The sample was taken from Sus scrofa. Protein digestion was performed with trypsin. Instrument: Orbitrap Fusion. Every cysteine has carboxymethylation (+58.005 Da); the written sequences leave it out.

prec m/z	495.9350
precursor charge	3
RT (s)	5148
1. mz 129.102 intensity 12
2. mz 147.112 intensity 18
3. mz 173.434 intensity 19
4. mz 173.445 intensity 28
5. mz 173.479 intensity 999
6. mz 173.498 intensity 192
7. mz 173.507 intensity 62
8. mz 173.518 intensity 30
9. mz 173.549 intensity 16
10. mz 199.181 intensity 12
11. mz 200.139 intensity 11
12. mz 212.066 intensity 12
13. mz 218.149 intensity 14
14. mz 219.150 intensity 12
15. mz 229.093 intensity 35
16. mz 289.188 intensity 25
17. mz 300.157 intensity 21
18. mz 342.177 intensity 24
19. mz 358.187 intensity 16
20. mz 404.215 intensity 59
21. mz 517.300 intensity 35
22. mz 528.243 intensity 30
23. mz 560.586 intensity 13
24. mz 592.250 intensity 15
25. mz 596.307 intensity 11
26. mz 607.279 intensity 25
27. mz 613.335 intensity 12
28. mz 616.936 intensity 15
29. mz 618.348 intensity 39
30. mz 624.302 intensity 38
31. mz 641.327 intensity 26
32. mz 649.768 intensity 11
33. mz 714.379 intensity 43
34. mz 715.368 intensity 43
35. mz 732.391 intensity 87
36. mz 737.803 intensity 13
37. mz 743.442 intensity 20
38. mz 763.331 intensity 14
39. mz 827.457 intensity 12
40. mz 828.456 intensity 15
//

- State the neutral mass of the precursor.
  Subtract 1.00728 from the m/z and multiply the result by 3: 1484.783 Da.

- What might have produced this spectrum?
  NNLGELINTLN(+0.98)AAK
Estimated probability: 0.99
Close rivals: nothing close

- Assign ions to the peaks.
  732.391 = y7 | 404.215 = y4 | 715.368 = y7-NH3 | 714.379 = y7-H2O | 618.348 = y6 | 624.302 = b6-NH3 | 229.093 = b2 | 517.300 = y5 | 528.243 = b5 | 641.327 = b6 | 289.188 = y3 | 342.177 = b3 | 300.157 = LGE internal | 147.112 = y1 | 358.187 = y7-NH3^2 | 828.456 = y8-NH3 | 218.149 = y2 | 827.457 = y8-H2O | 613.335 = a6 | 212.066 = b2-NH3 | 129.102 = y1-H2O | 200.139 = y2-H2O

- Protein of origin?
  Triosephosphate isomerase (TPI1, Q29371), residues 20 to 33; it is shared, with other genes numbering 8.

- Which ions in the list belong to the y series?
  y1, y2, y3, y4, y5, y6 and y7.

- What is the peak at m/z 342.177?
  m/z 342.177 is identified as b3, representing the first 3 residues (NNL), charge 1+.

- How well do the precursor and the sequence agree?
  Expected m/z 495.9351; deviation -0.2 ppm.